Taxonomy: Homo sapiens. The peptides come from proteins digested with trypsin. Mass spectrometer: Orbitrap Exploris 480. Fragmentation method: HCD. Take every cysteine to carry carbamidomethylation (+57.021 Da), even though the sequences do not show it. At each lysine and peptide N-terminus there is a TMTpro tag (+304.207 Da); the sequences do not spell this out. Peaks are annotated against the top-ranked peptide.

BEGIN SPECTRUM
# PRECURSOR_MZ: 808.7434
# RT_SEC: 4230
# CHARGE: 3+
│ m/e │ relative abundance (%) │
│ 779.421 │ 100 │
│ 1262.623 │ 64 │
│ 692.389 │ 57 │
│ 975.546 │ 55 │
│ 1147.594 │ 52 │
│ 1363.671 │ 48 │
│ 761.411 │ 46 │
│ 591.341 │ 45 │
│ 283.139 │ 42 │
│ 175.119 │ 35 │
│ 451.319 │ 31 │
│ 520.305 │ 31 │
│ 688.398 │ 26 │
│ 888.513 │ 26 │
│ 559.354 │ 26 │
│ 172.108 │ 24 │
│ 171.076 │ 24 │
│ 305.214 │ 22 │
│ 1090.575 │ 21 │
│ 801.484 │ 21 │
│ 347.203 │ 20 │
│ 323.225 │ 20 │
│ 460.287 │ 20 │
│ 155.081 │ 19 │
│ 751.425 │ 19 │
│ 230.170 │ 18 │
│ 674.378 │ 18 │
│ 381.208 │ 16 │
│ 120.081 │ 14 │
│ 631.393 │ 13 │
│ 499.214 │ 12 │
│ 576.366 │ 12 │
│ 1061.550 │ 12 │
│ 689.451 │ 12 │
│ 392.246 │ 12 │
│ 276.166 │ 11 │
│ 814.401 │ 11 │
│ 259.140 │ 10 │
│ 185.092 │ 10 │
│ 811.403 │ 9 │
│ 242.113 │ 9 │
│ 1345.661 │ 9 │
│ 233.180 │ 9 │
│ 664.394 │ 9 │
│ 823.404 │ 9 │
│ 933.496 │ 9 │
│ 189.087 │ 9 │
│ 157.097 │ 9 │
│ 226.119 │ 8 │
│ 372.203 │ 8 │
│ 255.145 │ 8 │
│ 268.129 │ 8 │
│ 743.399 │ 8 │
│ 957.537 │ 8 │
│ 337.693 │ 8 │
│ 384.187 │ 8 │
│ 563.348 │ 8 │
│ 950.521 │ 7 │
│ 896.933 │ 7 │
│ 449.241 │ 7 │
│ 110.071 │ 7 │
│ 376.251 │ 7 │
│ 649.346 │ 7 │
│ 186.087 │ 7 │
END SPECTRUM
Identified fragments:
ion	m/z
int(PG)	155.081
int(SP-CO)	157.097
int(TS-H2O)	171.076
y(1)+	175.119
int(SP)	185.092
int(GQ)	186.087
int(TS)	189.087
int(SPG)	242.113
y(2)-NH3+	259.140
y(2)+	276.166
int(PGQ)	283.139
cleaved tag	305.214
y(3)+	347.203
int(PGQT)	384.187
b(1)+	392.246
y(4)+	460.287
int(PGQTN[Deamidated])	499.214
b(2)+	520.305
y(5)+	559.354
a(3)+	563.348
b(3)+	591.341
a(4)+	664.394
b(4)-H2O+	674.378
y(6)+	688.398
b(4)+	692.389
a(5)+	751.425
b(5)-H2O+	761.411
b(5)+	779.421
y(7)+	801.484
y(16)-H2O++	814.401
y(16)++	823.404
y(8)+	888.513
b(7)+	933.496
y(9)-H2O+	957.537
y(9)+	975.546
b(8)+	1061.550
y(10)+	1090.575
y(11)+	1147.594
y(12)+	1262.623
y(13)-H2O+	1345.661
y(13)+	1363.671
Suggested sequence: SQATSPGQTN[Deamidated]GDSSLEVLATR - near certain
Modified residues: deamidation on N10
Calculated monoisotopic mass: 2423.2101 Da
Precursor error: -0.7 ppm
Bond coverage: 19 of 20
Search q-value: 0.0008
Taxon: Homo sapiens
Order taken from the database: P6-G7